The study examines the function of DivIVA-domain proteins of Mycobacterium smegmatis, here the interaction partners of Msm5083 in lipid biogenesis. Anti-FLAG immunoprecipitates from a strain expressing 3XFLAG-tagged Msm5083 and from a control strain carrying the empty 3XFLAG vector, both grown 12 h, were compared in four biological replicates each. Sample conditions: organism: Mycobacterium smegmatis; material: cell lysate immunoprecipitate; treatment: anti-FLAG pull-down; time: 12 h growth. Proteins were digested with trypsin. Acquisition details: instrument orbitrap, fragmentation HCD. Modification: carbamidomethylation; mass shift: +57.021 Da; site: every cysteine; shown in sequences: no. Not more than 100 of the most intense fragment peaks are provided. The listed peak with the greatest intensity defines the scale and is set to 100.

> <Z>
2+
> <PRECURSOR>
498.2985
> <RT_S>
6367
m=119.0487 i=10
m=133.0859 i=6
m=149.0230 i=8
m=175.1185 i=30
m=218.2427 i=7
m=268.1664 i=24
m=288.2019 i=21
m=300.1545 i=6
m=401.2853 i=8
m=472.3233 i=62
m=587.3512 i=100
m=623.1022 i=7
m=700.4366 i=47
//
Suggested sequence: [Gln->pyro-Glu]-QAILDALIR [99%]
PTMs: cyclisation to pyroglutamate on the N-terminus; Formula: C45H78N12O13; Calculated monoisotopic mass: 994.5811 Da; Share of listed intensity explained: 89%; Backbone bonds with an ion: 6 of 8; Precursor neutral mass: 994.582 Da
Fragment annotation: 175.1185 y1 | 268.1664 a3 | 288.2019 y2 | 300.1545 internal-LDA | 401.2853 y3 | 472.3233 y4 | 587.3512 y5 | 700.4366 y6